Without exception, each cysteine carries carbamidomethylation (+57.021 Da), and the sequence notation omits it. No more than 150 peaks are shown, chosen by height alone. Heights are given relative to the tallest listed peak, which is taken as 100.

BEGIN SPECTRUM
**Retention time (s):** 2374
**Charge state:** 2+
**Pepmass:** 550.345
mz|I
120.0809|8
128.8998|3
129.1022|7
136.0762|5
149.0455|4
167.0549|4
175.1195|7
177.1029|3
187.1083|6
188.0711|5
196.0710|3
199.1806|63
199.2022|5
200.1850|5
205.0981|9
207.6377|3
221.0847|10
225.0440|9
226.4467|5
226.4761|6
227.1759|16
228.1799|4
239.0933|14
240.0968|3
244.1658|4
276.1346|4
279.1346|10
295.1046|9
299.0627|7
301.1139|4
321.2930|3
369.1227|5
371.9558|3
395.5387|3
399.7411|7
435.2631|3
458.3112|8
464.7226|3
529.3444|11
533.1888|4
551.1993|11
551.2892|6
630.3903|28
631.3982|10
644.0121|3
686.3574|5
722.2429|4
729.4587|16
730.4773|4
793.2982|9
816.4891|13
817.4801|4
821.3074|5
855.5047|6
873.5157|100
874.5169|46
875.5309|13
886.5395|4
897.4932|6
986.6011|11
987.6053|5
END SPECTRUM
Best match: LLGSVTAGLIR
P(correct): 99%
Close rivals: -
Modifications: none
Bond coverage: 8 of 10
Measured neutral mass: 1098.675 Da
Order taken from the database: G8-I10
Fragment ions: 175.12 is y1 +R | 458.31 is y4 +GLI | 529.34 is y5 +A | 630.39 is y6 +T | 729.46 is y7 +V | 816.49 is y8 +S | 873.52 is y9 +G | 986.60 is y10 +L | 227.18 is b2 +LL | 399.74 is y8-H2O 2+ | 855.50 is y9-H2O | 199.18 is a2 | 187.11 is SV internal | 200.19 is a2 isotope | 228.18 is b2 isotope | 631.40 is y6 isotope | 874.52 is y9 isotope | 987.61 is y10 isotope

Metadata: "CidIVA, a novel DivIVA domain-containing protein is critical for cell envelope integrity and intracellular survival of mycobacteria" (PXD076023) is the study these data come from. Experimental condition: organism: Mycobacterium smegmatis; material: cell lysate immunoprecipitate; treatment: anti-FLAG pull-down; time: 12 h growth. The digesting enzyme was trypsin. Fragmentation: HCD; instrument: orbitrap.